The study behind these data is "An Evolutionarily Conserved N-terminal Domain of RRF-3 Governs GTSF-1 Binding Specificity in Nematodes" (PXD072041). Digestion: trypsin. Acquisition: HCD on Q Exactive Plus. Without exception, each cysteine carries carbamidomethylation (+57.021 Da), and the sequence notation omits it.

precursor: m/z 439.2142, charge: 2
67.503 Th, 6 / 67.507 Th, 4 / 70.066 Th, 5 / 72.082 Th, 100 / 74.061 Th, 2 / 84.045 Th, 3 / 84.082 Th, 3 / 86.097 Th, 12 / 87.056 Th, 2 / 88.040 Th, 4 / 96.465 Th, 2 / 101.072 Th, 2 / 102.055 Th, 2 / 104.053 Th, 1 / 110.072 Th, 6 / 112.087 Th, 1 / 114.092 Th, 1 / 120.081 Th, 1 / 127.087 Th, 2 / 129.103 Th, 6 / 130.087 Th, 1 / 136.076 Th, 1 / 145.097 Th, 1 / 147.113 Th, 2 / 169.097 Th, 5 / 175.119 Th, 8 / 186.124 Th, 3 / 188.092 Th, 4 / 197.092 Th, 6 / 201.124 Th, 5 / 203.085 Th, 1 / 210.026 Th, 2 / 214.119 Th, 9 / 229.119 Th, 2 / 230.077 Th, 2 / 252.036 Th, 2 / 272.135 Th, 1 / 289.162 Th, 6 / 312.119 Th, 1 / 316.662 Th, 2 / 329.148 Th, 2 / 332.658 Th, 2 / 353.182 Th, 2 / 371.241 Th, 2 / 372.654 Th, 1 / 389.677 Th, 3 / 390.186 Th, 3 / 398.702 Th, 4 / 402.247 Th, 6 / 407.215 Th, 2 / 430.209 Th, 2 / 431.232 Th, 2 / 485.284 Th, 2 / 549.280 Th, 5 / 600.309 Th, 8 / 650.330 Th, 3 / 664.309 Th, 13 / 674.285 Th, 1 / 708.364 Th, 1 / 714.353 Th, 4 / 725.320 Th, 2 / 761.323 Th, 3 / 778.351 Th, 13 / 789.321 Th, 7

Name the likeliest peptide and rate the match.
VNDM[+15.9949]INR
Estimated probability: 99%

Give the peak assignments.
mz,ion
72.082,immonium V
86.097,immonium L/I
87.056,immonium N
88.040,immonium D
104.053,immonium M
112.087,immonium R-17
175.119,y_1
186.124,a_2
197.092,b_2-17
214.119,b_2
230.077,int(ND)
272.135,y_2-17
289.162,y_2
312.119,b_3-17
329.148,b_3
332.658,y_5^2
389.677,y_6^2
402.247,y_3
407.215,precursor-64^2
430.209,precursor-18^2
485.284,y_4-64
549.280,y_4
600.309,y_5-64
664.309,y_5
714.353,y_6-64
761.323,y_6-17
778.351,y_6

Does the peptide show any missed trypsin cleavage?
Zero missed sites.

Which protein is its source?
Eukaryotic initiation factor 4A (WBGene00089797, A0A454XQC8, Pristionchus pacificus), residues 167 to 173.

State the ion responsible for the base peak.
m/z 72.082 is immonium V: the immonium ion of valine.